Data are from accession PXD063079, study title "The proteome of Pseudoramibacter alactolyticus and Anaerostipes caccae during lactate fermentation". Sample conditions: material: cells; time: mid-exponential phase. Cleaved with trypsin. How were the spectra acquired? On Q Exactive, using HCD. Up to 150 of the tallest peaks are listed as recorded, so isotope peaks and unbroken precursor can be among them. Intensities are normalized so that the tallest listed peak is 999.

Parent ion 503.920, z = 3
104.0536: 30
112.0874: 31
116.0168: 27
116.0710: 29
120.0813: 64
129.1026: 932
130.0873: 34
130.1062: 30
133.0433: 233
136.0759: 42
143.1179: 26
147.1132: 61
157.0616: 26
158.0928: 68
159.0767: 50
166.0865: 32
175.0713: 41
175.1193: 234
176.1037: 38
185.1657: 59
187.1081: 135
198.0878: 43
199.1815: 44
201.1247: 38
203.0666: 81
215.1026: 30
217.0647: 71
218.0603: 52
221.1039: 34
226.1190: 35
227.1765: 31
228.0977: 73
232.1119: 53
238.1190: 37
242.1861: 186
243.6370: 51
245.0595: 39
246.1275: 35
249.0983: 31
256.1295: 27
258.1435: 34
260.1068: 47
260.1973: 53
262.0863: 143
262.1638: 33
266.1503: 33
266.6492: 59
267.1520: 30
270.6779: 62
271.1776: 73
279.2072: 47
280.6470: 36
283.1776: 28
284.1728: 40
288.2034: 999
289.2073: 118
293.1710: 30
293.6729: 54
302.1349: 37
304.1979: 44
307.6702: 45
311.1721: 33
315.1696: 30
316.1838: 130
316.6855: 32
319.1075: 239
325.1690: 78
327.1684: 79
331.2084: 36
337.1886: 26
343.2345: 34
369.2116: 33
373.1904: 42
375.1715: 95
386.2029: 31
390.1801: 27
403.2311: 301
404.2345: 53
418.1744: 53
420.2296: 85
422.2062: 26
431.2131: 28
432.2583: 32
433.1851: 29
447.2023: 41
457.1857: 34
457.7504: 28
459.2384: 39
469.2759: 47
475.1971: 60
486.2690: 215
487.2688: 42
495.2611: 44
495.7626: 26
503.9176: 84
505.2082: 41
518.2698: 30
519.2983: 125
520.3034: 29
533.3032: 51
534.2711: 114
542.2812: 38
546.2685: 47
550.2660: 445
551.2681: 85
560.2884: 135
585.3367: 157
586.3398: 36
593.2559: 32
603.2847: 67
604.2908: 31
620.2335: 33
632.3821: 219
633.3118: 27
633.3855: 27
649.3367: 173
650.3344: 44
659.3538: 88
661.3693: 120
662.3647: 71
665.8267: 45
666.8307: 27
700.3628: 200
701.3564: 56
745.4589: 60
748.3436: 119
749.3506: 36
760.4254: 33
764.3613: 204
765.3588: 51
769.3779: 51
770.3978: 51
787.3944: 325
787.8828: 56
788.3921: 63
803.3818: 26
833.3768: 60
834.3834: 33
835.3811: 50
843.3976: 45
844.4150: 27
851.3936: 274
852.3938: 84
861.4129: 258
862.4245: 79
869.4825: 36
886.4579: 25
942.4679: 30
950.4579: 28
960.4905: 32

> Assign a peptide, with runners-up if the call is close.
{"LKTGC(cam)VSDVM(ox)DLR": "98%"}

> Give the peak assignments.
104.0536 (immonium M) | 112.0874 (immonium R-NH3) | 133.0433 (immonium C(cam)) | 158.0928 (y1-NH3) | 175.1193 (y1) | 242.1861 (b2) | 271.1776 (y2-NH3) | 280.6470 (b5(2+)) | 288.2034 (y2) | 289.2073 (y2 M+1) | 293.1710 (y5-CH4SO(2+)) | 302.1349 (int VSD) | 319.1075 (int TGC(cam)) | 325.1690 (y5(2+)) | 343.2345 (b3) | 386.2029 (y3-NH3) | 403.2311 (y3) | 404.2345 (y3 M+1) | 418.1744 (int TGC(cam)V) | 422.2062 (b8-H2O(2+)) | 431.2131 (b8(2+)) | 447.2023 (int KTGC(cam)) | 486.2690 (y4-CH4SO) | 487.2688 (y4-CH4SO M+1) | 503.9176 (precursor(3+)) | 542.2812 (b5-H2O) | 550.2660 (y4) | 551.2681 (y4 M+1) | 560.2884 (b5) | 585.3367 (y5-CH4SO) | 586.3398 (y5-CH4SO M+1) | 649.3367 (y5) | 650.3344 (y5 M+1) | 659.3538 (b6) | 700.3628 (y6-CH4SO) | 764.3613 (y6) | 765.3588 (y6 M+1) | 787.3944 (y7-CH4SO) | 788.3921 (y7-CH4SO M+1) | 833.3768 (y7-H2O) | 834.3834 (y7-H2O M+1) | 843.3976 (b8-H2O) | 851.3936 (y7) | 852.3938 (y7 M+1) | 861.4129 (b8) | 886.4579 (y8-CH4SO) | 942.4679 (b9-H2O) | 950.4579 (y8) | 960.4905 (b9)

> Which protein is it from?
Electron transfer flavoprotein FAD-binding domain protein (etfA, B0MCQ6, Anaerostipes caccae), residues 127 to 139.

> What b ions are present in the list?
b2, b3, b5, b6, b8 and b9.

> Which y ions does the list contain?
y1, y2, y3, y4, y5, y6, y7 and y8.

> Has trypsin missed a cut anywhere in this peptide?
n = 1; after K2.